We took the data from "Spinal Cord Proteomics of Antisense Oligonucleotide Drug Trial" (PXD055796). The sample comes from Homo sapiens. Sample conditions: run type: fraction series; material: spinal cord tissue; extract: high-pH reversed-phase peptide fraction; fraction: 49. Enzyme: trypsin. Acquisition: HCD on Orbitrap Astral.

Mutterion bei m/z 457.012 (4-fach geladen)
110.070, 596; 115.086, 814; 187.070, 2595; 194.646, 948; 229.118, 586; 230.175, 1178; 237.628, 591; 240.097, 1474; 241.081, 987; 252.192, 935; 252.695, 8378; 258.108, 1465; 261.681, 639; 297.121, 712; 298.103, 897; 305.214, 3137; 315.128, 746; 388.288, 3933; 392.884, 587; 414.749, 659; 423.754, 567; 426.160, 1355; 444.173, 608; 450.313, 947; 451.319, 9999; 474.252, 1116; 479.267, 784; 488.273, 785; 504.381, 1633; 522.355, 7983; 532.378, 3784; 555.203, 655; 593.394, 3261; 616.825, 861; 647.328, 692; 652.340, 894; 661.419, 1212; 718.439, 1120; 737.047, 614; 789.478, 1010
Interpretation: K[+304.2071]VEGAGEEQAAK[+304.2071]
Certainty: 0.95
Close rivals: none
Formula: C66[13C]14H135N17[15N]4O26; Explained intensity: 65%; Backbone bonds with an ion: 9 of 11; From protein: Neurofilament light polypeptide (NEFL, P07196); Position in protein: 529-540; Protein's organism: Homo sapiens; Precursor neutral mass: 1824.019 Da
Labelled peaks:
110.070, 596 unknown; 115.086, 814 unknown; 187.070, 2595 int(EG); 194.646, 948 unknown; 229.118, 586 int(VE); 230.175, 1178 unknown; 237.628, 591 unknown; 240.097, 1474 int(EQ-18); 241.081, 987 unknown; 252.192, 935 unknown; 252.695, 8378 unknown; 258.108, 1465 int(EQ); 261.681, 639 y2^2+; 297.121, 712 unknown; 298.103, 897 unknown; 305.214, 3137 whole tag; 315.128, 746 int(EGAG); 388.288, 3933 unknown; 392.884, 587 unknown; 414.749, 659 b6-18^2+; 423.754, 567 b6^2+; 426.160, 1355 unknown; 444.173, 608 int(GEEQ); 450.313, 947 unknown; 451.319, 9999 y1; 474.252, 1116 unknown; 479.267, 784 b7-18^2+; 488.273, 785 b7^2+; 504.381, 1633 a2; 522.355, 7983 y2; 532.378, 3784 b2; 555.203, 655 unknown; 593.394, 3261 y3; 616.825, 861 b9^2+; 647.328, 692 y10^2+; 652.340, 894 b10^2+; 661.419, 1212 b3; 718.439, 1120 b4; 737.047, 614 unknown; 789.478, 1010 b5